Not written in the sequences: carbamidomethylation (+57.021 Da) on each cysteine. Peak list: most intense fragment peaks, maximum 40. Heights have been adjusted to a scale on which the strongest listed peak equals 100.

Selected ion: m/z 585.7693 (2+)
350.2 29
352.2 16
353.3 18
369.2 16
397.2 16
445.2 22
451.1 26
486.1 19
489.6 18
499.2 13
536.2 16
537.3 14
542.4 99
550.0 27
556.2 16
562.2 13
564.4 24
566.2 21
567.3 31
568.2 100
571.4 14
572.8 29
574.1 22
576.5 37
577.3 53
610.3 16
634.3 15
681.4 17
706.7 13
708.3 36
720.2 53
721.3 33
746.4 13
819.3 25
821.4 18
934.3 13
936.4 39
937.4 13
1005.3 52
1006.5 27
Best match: FDSLEQVDAF (prob. 0.99)
Elemental formula: C53H75N11O19 | Calculated monoisotopic mass: 1169.5241 Da | Error: -0.0 ppm | Explained intensity: 34%
Assignments: 720.2 b_6, 1005.3 b_9, 576.5 precursor-H2O(2+), 708.3 y_6, 350.2 b_3, 1006.5 b_9 M+1, 451.1 y_4, 819.3 b_7, 445.2 b_4-H2O, 821.4 y_7, 352.2 y_3, 934.3 b_8, 562.2 y_5-NH3

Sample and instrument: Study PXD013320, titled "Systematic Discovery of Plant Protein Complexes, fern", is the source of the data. Species sampled: Ceratopteris richardii. Conditions of this sample: run type: fraction series; material: frond extract; extract: native extract, size exclusion chromatography. The digest was prepared with trypsin. Note that the instrument was Orbitrap Fusion. MS2 resolution: low (0.5 m/z tolerance).